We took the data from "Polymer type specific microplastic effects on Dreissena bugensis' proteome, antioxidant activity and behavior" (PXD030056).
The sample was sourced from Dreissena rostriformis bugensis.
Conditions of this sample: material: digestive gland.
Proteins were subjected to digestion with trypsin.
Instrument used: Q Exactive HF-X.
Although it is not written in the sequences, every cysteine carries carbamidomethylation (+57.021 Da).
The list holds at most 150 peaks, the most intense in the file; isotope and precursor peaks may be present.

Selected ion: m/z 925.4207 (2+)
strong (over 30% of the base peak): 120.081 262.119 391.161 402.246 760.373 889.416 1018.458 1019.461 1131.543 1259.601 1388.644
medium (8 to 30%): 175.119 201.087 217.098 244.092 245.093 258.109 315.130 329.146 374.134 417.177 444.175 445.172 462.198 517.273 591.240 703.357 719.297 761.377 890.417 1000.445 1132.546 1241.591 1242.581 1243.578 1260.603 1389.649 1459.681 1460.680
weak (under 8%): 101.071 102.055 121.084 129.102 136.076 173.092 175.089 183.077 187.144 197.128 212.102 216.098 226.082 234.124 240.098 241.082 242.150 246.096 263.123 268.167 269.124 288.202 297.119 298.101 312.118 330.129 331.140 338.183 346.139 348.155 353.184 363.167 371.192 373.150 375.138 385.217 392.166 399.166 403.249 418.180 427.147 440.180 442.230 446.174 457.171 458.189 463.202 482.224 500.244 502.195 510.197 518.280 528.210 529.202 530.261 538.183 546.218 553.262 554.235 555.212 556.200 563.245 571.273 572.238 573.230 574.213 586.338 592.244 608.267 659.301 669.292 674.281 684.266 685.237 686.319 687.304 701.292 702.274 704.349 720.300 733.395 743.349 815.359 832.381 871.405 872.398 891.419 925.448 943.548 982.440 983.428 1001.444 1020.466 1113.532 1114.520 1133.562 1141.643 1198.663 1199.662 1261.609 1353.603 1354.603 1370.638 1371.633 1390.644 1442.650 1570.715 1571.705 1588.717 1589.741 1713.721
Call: FNEAEQIEEGWDNIR
Confidence: 0.99
PTMs: none | Molecular formula: C80H116N22O29 | Mass error: -0.5 ppm | Bond coverage: 13 of 14 | Protein: Cytosol aminopeptidase (DPMN_167154, A0A9D4IYI9) | Measured neutral mass: 1848.827 Da | Order taken from the database: F1-N2
Ions assigned: 101.071 = imm. Q, 102.055 = imm. E, 120.081 = imm. F, 121.084 = imm. F M+1, 173.092 = int(EA-CO), 175.119 = y1, 183.077 = int(EA-H2O), 201.087 = int(EA), 216.098 = int(NE-CO), 226.082 = int(NE-H2O), 234.124 = a2, 240.098 = int(EQ-H2O), 242.150 = int(QI), 244.092 = int(NE), 258.109 = int(EQ), 262.119 = b2, 263.123 = b2 M+1, 288.202 = y2, 297.119 = int(NEA-H2O), 312.118 = int(EAE-H2O), 315.130 = int(NEA), 329.146 = int(AEQ), 330.129 = int(EAE), 353.184 = int(EQI-H2O), 363.167 = a3, 371.192 = int(EQI), 373.150 = b3-H2O, 374.134 = b3-NH3, 375.138 = b3-NH3 M+1, 385.217 = y3-NH3, 391.161 = b3, 392.166 = b3 M+1, 402.246 = y3, 403.249 = y3 M+1, 442.230 = int(AEQI), 444.175 = int(NEAE), 445.172 = b4-NH3, 446.174 = b4-NH3 M+1, 458.189 = int(EAEQ), 462.198 = b4, 463.202 = b4 M+1, 500.244 = y4-NH3, 502.195 = int(EEGW), 517.273 = y4, 518.280 = y4 M+1, 563.245 = a5, 573.230 = b5-H2O, 574.213 = b5-NH3, 591.240 = b5, 592.244 = b5 M+1, 686.319 = y5-NH3, 701.292 = b6-H2O, 702.274 = b6-NH3, 703.357 = y5, 719.297 = b6, 720.300 = b6 M+1, 743.349 = y6-NH3, 760.373 = y6, 761.377 = y6 M+1, 815.359 = b7-NH3, 832.381 = b7, 871.405 = y7-H2O, 889.416 = y7, 890.417 = y7 M+1, 891.419 = y7 M+2, 1000.445 = y8-H2O, 1001.444 = y8-H2O M+1, 1018.458 = y8, 1019.461 = y8 M+1, 1020.466 = y8 M+2, 1113.532 = y9-H2O, 1114.520 = y9-NH3, 1131.543 = y9, 1132.546 = y9 M+1, 1241.591 = y10-H2O, 1242.581 = y10-NH3, 1243.578 = y10-NH3 M+1, 1259.601 = y10, 1260.603 = y10 M+1, 1261.609 = y10 M+2, 1370.638 = y11-H2O, 1371.633 = y11-H2O M+1, 1388.644 = y11, 1389.649 = y11 M+1, 1390.644 = y11 M+2, 1442.650 = y12-NH3, 1459.681 = y12, 1460.680 = y12 M+1, 1570.715 = y13-H2O, 1571.705 = y13-H2O M+1, 1588.717 = y13